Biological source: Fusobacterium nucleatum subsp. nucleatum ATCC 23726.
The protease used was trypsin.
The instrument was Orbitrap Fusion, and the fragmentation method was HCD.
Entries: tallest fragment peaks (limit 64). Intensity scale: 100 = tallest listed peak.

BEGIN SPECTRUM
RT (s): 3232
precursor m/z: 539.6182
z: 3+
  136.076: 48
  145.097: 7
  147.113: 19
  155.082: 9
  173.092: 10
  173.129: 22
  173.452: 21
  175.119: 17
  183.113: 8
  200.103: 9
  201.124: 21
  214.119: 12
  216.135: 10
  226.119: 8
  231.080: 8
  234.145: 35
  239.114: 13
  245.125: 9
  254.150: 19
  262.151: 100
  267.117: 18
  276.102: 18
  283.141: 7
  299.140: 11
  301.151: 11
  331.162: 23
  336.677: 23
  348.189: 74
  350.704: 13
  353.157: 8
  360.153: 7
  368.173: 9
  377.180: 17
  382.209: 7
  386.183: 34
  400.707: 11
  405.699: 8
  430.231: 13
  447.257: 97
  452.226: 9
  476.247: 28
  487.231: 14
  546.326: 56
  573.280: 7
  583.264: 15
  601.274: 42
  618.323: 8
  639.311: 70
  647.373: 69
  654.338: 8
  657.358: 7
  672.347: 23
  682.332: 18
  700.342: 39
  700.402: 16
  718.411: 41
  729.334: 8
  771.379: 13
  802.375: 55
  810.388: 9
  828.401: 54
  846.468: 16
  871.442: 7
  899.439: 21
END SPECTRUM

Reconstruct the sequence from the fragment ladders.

The 3+ precursor ion, m/z 539.6182, has neutral mass 1615.833 Da.

y series (read from the C-terminus; start 19.018, water plus a proton):
y1 147.113: +128.095 = K
y2 234.145: +87.032 = S
y3 348.189: +114.044 = N
y4 447.257: +99.068 = V
y5 546.326: +99.069 = V
y6 647.373: +101.047 = T
y7 718.411: +71.038 = A
y 846.468: +128.057 = maybe Q, or A + G; order not shown
Gap between the last y ion and the whole peptide (MH+): 770.37 = unidentified residues

The b ladder begins at 1.007 (a proton) and is read from the N-terminus:
b 386.183: +385.176 = unidentified residues
b 487.231: +101.048 = T
b 601.274: +114.043 = a gap consistent with N, or G + G
b 700.342: +99.068 = V
b 771.379: +71.037 = A
b 828.401: +57.022 = G
b 899.439: +71.038 = A

Result: [385.176]T[114.043]VAGAATVVNSK, incomplete where a mass is shown.

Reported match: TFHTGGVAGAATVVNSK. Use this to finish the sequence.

The gap of 385.176 is TFH, calculated 385.175.
The gap of 114.043 is GG, calculated 114.043.
Whole peptide: calculated 1615.832 Da, measured 1615.833.

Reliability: near certain
Peak assignments: 145.097 -> int AT-CO; 147.113 -> y1; 155.082 -> int AT-H2O; 173.092 -> int AT; 173.129 -> int TV-CO; 183.113 -> int TV-H2O; 200.103 -> int AGA; 201.124 -> int TV; 214.119 -> int VN; 216.135 -> y2-H2O; 234.145 -> y2; 239.114 -> int HT; 283.141 -> int VNS-H2O; 301.151 -> int VNS; 331.162 -> y3-NH3; 348.189 -> y3; 350.704 -> y7-H2O(2+); 353.157 -> int HTGG; 368.173 -> b3-H2O; 386.183 -> b3; 405.699 -> b9-H2O(2+); 430.231 -> y4-NH3; 447.257 -> y4; 487.231 -> b4; 546.326 -> y5; 573.280 -> a6; 583.264 -> b6-H2O; 601.274 -> b6; 647.373 -> y6; 672.347 -> a7; 682.332 -> b7-H2O; 700.342 -> b7; 700.402 -> y7-H2O; 718.411 -> y7; 771.379 -> b8; 810.388 -> b9-H2O; 828.401 -> b9; 846.468 -> y9; 871.442 -> a10; 899.439 -> b10